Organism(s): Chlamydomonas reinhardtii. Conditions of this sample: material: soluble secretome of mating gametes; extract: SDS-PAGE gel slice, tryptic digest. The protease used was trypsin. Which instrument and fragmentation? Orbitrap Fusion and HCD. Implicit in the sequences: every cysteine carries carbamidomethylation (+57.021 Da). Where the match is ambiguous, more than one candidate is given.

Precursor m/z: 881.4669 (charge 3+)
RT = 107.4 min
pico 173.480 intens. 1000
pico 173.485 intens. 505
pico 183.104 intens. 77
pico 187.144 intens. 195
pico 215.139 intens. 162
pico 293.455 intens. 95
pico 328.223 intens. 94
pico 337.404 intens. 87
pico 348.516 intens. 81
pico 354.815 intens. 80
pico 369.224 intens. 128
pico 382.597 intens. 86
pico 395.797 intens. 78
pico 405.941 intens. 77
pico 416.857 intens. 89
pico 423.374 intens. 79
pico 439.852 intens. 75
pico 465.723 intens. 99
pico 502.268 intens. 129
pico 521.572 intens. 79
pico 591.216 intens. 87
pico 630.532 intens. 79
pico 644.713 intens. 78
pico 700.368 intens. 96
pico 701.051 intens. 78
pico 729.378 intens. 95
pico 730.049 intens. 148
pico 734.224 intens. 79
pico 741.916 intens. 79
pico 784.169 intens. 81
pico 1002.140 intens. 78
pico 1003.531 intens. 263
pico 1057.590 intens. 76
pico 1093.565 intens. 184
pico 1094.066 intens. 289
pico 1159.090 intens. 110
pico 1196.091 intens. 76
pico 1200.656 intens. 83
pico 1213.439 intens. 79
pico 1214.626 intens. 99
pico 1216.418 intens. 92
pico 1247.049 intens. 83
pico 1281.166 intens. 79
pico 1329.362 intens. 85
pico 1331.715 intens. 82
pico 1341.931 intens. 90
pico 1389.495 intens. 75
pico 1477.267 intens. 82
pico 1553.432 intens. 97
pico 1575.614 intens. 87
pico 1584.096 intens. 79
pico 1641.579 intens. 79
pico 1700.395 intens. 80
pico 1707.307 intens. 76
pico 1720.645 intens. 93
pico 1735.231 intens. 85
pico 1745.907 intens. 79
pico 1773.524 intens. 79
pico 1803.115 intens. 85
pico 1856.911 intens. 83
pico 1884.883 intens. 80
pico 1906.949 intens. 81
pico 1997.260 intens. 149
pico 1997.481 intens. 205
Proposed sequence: TLLEPAGFEVVSEAPVPAELSHPPR (probable)
Mods: none
Calculated monoisotopic mass: 2641.3752 Da
Explained intensity: 21%
Backbone bonds with an ion: 6 of 24
Protein match: Thiol methyltransferase 2 (CHLRE_04g215600v5, A0A2K3DTR3)
Labelled peaks:
  187.144 a2
  215.139 b2
  328.223 b3
  369.224 y3
  502.268 y9^2
  700.368 y13^2
  1003.531 y9
  1093.565 y21^2
  1094.066 y21^2 iso1
  1214.626 y23^2